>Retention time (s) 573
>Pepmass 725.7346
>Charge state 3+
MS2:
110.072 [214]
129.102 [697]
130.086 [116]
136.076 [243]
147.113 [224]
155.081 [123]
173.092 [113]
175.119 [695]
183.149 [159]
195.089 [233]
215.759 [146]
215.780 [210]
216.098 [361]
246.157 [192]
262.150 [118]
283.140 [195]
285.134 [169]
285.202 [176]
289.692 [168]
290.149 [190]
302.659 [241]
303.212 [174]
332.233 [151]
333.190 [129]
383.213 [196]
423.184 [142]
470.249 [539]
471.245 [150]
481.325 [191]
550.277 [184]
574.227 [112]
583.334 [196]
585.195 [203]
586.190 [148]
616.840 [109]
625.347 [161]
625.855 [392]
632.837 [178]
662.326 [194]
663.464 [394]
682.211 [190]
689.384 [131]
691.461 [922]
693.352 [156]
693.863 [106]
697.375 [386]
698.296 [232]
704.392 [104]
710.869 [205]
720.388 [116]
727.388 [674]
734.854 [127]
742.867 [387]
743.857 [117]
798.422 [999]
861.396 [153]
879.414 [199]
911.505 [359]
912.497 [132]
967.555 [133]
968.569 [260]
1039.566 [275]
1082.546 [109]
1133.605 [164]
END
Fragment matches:
| m/z | ion |
|---|---|
| 798.422 | y7 |
| 691.461 | b6 |
| 175.119 | y1 |
| 470.249 | y4 |
| 663.464 | a6 |
| 742.867 | y14²⁺ |
| 697.375 | y6 |
| 911.505 | y8 |
| 1039.566 | y9 |
| 110.072 | H immonium |
| 710.869 | y14-CH4SO²⁺ |
| 583.334 | y5 |
| 383.213 | y3 |
| 246.157 | y2 |
| 481.325 | b4 |
| 632.837 | b12²⁺ |
| 285.202 | b2 |
| 289.692 | b5²⁺ |
| 689.384 | b13²⁺ |
| 574.227 | int(PGSGM[Oxidation]Q) |
Rank 1: KRPVPIPGSGM[Oxidation]QLTNISHAR
Match probability: 99%
PTMs: oxidation on M11
Monoisotopic mass: 2174.1742 Da
Precursor mass error: +3.6 ppm
Intensity explained: 44%
Backbone bonds with an ion: 13 of 19
Species: Brachypodium distachyon
Observed mass: 2174.182 Da

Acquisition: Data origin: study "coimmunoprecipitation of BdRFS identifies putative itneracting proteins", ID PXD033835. The sample was sourced from Brachypodium distachyon. Sample conditions: material: leaf; health: healthy; extract: co-immunoprecipitation eluate, in-gel trypsin digest. The protease used was trypsin. Fragmentation was carried out by HCD, with Q Exactive HF as the instrument.